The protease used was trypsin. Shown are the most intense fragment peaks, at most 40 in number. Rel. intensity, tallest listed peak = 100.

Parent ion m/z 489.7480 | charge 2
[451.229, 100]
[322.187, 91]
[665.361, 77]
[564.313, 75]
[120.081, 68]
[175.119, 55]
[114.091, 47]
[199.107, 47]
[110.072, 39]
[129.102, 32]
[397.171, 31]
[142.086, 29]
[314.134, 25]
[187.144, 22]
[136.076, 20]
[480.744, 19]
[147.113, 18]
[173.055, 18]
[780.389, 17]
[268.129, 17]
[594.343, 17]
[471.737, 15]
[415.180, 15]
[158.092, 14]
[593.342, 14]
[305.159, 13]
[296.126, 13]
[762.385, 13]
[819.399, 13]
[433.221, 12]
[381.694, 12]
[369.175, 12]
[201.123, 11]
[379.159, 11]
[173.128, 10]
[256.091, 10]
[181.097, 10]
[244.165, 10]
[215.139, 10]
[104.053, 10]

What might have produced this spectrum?
(+27.99)-IGDTIEFR [0.90]

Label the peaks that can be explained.
114.09	a1
120.08	imm. F
142.09	b1
158.09	y1-NH3
173.06	int(GD)
175.12	y1
181.10	b2-H2O
187.14	int(TI-CO)
199.11	b2
215.14	int(TI)
296.13	b3-H2O
305.16	y2-NH3
314.13	b3
322.19	y2
381.69	y6-H2O++
397.17	b4-H2O
415.18	b4
433.22	y3-H2O
451.23	y3
480.74	parent-H2O++
564.31	y4
665.36	y5
780.39	y6
819.40	y7-H2O

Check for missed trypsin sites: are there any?
No site was missed.

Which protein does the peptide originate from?
NADH-cytochrome b5 reductase 3 (Cyb5r3, Q9DCN2), residues 136 to 143.

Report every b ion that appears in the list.
b1, b2, b3 and b4.